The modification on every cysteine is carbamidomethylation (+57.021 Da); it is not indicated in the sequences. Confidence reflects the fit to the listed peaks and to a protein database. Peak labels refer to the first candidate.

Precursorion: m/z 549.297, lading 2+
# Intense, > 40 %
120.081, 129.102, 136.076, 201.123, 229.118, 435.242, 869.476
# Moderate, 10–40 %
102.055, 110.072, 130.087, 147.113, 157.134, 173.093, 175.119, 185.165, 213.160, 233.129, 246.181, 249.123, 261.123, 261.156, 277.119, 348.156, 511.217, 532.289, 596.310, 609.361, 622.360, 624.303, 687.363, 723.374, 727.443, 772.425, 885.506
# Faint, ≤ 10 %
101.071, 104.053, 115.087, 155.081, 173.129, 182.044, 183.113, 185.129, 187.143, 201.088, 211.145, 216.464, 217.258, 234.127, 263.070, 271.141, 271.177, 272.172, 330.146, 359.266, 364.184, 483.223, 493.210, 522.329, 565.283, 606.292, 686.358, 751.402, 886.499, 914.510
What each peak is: 102.055 = immonium E, 129.102 = y1-H2O, 130.087 = y1-NH3, 136.076 = immonium Y, 147.113 = y1, 201.123 = a2, 229.118 = b2, 246.181 = y2, 330.146 = internal PYS-H2O, 348.156 = internal PYS, 359.266 = y3, 364.184 = internal SYL, 435.242 = y7 2+, 511.217 = internal PYSY, 522.329 = y4, 609.361 = y5, 624.303 = internal PYSYL, 723.374 = internal PYSYLV, 772.425 = y6, 869.476 = y7
Top candidate: VEPYSYLVK
Chance of being right: 0.99
Molecular formula: C53H80N10O15
Explained intensity: 53%
Cleavages seen: 7 of 8
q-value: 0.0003
From protein: E3 ubiquitin-protein ligase TRIM36 (TRIM36, Q9NQ86)
Residues: 580-588
Stretches of unproven order: V1-E2

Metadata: The sample is from Homo sapiens. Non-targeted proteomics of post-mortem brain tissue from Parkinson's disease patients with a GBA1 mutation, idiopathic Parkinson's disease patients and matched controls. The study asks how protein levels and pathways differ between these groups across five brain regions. Sample details: material: brain tissue; clinical group: idiopathic Parkinson's disease. For digestion, trypsin was used. Peptides were fragmented with HCD and the spectra were recorded on Q Exactive HF.